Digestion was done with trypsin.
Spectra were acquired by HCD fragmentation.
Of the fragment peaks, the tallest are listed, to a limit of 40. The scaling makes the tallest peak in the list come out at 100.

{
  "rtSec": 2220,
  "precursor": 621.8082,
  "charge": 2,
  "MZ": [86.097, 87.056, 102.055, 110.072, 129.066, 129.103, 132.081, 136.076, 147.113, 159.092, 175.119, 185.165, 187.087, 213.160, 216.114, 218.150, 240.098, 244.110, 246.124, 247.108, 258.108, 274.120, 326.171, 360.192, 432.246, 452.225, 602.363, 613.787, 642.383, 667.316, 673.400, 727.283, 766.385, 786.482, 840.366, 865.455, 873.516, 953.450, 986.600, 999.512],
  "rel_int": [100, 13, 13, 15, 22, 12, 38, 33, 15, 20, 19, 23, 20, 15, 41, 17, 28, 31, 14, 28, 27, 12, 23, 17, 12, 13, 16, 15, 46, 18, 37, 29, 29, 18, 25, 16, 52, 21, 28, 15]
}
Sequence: GWNNEPLDVAK
How sure: secure
Not ruled out: none
PTMs: none; Calculated mass: 1241.6041 Da; Precursor mass error: -1.8 ppm; Intensity explained: 36%; Stretches of unproven order: G1-W2, N3-E5, P6-L7, D8-V9
Fragment assignments: 147.113 is y(1)+; 218.150 is y(2)+; 432.246 is y(4)+; 642.383 is y(6)+; 999.512 is y(9)+; 244.110 is b(2)+; 129.103 is y(1)-H2O+; 216.114 is a(2)+; 326.171 is int PLD; 86.097 is Imm-L/I; 87.056 is Imm-N; 102.055 is Imm-E; 159.092 is Imm-W
Another precursor seems to contribute: EQISLATQVVR (2+), giving 175.119 is y(1)+; 258.108 is b(2)+; 602.363 is y(5)+; 673.400 is y(6)+; 786.482 is y(7)+; 873.516 is y(8)+; 986.600 is y(9)+